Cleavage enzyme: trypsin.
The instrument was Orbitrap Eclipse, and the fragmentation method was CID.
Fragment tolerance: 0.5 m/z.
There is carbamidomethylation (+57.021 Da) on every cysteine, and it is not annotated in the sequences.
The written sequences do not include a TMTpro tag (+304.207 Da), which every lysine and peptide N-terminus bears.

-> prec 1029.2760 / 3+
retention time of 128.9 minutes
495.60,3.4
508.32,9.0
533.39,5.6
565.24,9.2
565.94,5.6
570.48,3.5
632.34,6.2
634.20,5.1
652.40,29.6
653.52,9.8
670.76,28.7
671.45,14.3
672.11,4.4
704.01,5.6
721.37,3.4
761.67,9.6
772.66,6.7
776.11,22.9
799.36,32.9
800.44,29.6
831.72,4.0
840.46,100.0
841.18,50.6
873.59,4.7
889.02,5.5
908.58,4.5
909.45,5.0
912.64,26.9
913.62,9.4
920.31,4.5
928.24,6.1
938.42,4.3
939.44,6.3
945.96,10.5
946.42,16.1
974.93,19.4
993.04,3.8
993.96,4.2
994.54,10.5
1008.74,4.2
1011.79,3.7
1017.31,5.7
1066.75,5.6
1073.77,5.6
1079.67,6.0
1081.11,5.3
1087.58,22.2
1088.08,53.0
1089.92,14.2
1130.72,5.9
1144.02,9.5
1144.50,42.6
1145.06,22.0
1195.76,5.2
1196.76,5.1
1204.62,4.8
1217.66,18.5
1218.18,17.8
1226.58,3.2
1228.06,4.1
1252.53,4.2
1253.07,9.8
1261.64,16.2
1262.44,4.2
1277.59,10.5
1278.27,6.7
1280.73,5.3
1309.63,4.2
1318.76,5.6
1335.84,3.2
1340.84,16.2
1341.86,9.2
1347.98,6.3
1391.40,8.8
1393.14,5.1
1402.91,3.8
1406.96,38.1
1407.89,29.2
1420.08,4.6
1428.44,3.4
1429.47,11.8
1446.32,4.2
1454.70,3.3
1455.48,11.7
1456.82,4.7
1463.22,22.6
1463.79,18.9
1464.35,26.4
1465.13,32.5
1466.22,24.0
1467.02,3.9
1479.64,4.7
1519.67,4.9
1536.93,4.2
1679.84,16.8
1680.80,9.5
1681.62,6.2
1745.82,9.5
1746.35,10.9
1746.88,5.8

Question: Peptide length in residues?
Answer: Residues: 20.

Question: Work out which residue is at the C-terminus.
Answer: K (lysine).

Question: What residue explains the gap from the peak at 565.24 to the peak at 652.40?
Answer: Delta = 87.16; match: serine (S) (residue mass 87.03).

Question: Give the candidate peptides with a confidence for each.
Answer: LDVEFKPLEPNGILLFSGGK
Probability correct: 0.99
Lower-ranked matches: none close

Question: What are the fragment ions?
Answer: 508.32: y2, 565.24: y3, 652.40: y4, 799.36: y5, 912.64: y6, 1195.76: y9, 1406.96: y11, 704.01: y11^2+, 1745.82: y14, 873.59: y14^2+, 1089.92: y15^2+, 1277.59: y18^2+, 533.39: b2, 632.34: b3, 761.67: b4, 908.58: b5, 1340.84: b6, 1679.84: b9, 840.46: b9^2+, 889.02: b10^2+, 946.42: b11^2+, 974.93: b12^2+, 1088.08: b14^2+, 1144.50: b15^2+, 1217.66: b16^2+, 1261.64: b17^2+, 776.11: b8^2+ or y16^3+, 653.52: y4 M+1, 913.62: y6 M+1, 1341.86: b6 M+1, 1407.89: y11 M+1, 1680.80: b9 M+1

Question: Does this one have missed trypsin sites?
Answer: Missed cleavages: none.

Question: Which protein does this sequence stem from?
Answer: Basement membrane-specific heparan sulfate proteoglycan core protein (Hspg2, Q05793), residues 3270 to 3289.

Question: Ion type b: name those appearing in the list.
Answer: b2, b3, b4, b5, b6, b9, b10, b11, b12, b14, b15, b16 and b17.

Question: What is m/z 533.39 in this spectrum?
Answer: The m/z 533.39 peak is b2, meaning the first 2 residues (LD), charge 1+.